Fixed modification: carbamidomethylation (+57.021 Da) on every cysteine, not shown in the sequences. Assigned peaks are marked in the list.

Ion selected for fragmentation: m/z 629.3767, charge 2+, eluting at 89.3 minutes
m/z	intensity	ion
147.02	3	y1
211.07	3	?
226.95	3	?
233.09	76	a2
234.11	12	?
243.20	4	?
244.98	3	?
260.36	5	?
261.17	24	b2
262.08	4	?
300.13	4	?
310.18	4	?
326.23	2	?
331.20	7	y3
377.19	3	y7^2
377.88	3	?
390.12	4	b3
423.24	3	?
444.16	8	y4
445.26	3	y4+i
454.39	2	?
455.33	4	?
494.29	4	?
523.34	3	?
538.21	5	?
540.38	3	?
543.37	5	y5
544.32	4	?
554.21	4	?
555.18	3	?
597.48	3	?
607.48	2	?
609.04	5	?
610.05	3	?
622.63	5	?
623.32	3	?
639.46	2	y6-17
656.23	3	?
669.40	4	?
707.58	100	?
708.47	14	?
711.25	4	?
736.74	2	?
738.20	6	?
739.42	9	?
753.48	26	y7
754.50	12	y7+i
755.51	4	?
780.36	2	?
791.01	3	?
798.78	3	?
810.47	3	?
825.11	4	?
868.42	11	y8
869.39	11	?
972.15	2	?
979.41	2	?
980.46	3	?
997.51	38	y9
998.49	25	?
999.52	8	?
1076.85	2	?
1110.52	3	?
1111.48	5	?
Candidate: FLEDPIVIALK
Confidence: very high
Not ruled out: nothing close
Mods: none; Formula: C61H100N12O16; Mass error: +0.7 ppm; Explained intensity: 41%; Cleavages seen: 7 of 10; From protein: LPXTG-motif cell wall anchor domain protein (HMPREF0389_01424, D6GTI6); Precursor neutral mass: 1256.739 Da; Residues the ladder does not order: F1-L2, P5-I6, A9-L10

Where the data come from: Material from Filifactor alocis was analysed. Sample conditions: material: cells; medium: fastidious anaerobe agar; time: 3 days; extract: tryptic digest (PreOmics iST). The sample was digested using trypsin. Tandem mass spectra were obtained on Orbitrap Fusion by means of HCD fragmentation. The fragment scans are low resolution (about ±0.5 m/z).